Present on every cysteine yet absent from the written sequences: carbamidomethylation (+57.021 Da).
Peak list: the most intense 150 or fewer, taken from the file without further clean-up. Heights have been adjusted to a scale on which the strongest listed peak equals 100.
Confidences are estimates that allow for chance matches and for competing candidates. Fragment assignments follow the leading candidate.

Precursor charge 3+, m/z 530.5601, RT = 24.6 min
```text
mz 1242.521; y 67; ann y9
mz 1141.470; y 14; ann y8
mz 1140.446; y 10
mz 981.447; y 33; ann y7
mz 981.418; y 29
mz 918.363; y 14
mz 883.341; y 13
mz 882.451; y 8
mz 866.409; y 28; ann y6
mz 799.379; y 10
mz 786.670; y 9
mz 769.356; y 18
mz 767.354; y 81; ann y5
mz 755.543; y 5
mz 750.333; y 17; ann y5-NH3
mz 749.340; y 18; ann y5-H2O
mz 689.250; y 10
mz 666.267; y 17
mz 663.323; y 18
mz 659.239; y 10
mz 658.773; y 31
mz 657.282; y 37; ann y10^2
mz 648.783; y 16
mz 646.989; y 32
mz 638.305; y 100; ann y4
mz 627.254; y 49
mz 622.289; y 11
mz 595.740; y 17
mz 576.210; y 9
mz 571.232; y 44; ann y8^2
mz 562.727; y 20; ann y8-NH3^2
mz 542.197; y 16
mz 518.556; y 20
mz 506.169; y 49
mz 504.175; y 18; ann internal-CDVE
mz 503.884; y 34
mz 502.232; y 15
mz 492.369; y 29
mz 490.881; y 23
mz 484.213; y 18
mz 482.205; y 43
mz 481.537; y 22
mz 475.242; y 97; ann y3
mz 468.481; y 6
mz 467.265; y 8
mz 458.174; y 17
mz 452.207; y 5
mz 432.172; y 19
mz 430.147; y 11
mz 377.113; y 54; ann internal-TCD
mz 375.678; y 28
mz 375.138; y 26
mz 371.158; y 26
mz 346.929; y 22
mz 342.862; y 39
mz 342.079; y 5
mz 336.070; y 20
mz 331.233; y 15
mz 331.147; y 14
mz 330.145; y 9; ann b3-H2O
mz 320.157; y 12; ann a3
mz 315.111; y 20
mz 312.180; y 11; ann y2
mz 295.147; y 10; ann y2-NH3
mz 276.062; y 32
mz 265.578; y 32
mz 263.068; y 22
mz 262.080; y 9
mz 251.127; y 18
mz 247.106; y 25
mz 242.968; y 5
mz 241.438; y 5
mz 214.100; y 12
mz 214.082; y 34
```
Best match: EFATCDVEYYHR 0.99
Chemical formula: C70H96N18O23S | Calculated mass: 1588.6616 Da | Bonds covered: 9 of 11 | Species: Brucella abortus

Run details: Sampled organism(s): Brucella abortus. Protein cleavage by trypsin. Instrument: timsTOF Pro.